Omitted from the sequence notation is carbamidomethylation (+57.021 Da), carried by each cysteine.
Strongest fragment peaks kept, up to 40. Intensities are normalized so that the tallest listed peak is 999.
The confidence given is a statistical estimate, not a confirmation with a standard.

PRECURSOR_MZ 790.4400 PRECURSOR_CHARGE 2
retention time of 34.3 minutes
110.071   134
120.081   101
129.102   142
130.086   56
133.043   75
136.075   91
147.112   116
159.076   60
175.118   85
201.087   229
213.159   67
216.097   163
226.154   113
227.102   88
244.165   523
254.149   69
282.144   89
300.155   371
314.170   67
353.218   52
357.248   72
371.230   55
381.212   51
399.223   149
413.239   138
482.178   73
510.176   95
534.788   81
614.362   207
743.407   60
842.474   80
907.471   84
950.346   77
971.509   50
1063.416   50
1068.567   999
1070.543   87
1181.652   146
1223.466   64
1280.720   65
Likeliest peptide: EAVVLPEVEPGLTAR
Reliability: very strong
Other candidates: none
Modified residues: none
Monoisotopic mass: 1578.8617 Da
Error: +2.4 ppm
Explained intensity: 53%
From protein: Syndecan-1 (SDC1, P18827)
Location: 103-117
What each peak is:
| m/z | ion |
|---|---|
| 175.118 | y1+ |
| 201.087 | b2+ |
| 213.159 | int VL |
| 227.102 | int PE |
| 282.144 | b3-H2O+ |
| 300.155 | b3+ |
| 371.230 | a4+ |
| 381.212 | b4-H2O+ |
| 399.223 | b4+ |
| 534.788 | y10++ |
| 614.362 | y6+ |
| 743.407 | y7+ |
| 842.474 | y8+ |
| 971.509 | y9+ |
| 1068.567 | y10+ |
| 1181.652 | y11+ |
| 1280.720 | y12+ |

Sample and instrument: Organism: Homo sapiens. Recorded for this sample: material: urine; clinical group: healthy; extract: protein fraction (ultrafiltration retentate, digested); fraction: fraction 3-5; method: LC-MS/MS, Q Exactive. Precursors were fragmented using HCD.